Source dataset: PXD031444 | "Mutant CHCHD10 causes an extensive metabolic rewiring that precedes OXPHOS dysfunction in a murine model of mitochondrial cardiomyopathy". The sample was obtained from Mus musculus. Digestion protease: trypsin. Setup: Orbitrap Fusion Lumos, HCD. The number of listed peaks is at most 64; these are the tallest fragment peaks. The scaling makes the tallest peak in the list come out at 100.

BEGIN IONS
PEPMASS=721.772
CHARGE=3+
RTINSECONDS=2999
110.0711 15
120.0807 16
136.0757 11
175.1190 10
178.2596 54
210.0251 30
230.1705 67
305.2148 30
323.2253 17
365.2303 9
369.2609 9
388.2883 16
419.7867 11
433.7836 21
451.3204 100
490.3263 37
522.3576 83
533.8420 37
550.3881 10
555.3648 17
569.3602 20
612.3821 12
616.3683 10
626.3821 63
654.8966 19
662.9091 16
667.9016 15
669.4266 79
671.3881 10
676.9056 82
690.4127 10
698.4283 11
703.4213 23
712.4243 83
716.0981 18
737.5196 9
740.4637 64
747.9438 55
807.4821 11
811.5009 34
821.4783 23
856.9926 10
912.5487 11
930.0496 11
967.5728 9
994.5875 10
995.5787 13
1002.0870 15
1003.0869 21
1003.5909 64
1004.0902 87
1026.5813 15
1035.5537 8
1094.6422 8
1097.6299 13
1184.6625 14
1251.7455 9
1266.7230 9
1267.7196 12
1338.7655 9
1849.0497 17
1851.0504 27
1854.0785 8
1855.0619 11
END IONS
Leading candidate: [TMTpro]-K[TMTpro]ELSANTAAFAK[TMTpro], 0.99
Modifications: a TMTpro tag on the N-terminus, a TMTpro tag on K1 and a TMTpro tag on K12
Molecular formula: C79[13C]21H166N18[15N]6O27
Theoretical neutral mass: 2162.2881 Da
From protein: Sorting nexin-2 (Snx2, Q9CWK8)
Location: 335-346
Taxon: Mus musculus
Residues whose order the peaks leave open: none
Marked peaks: 451.3204 y1, 522.3576 y2, 669.4266 y3, 740.4637 y4, 811.5009 y5, 912.5487 y6, 1097.6299 y8, 1184.6625 y9, 737.5196 b1, 369.2609 b1(2+), 433.7836 b2(2+), 490.3263 b3(2+), 533.8420 b4(2+), 569.3602 b5(2+), 1251.7455 b6, 626.3821 b6(2+), 676.9056 b7(2+), 712.4243 b8(2+), 747.9438 b9(2+), 821.4783 b10(2+), 856.9926 b11(2+), 667.9016 b7-H2O(2+), 703.4213 b8-H2O(2+), 716.0981 precursor-NH3(3+), 120.0807 imm(F), 305.2148 cleaved tag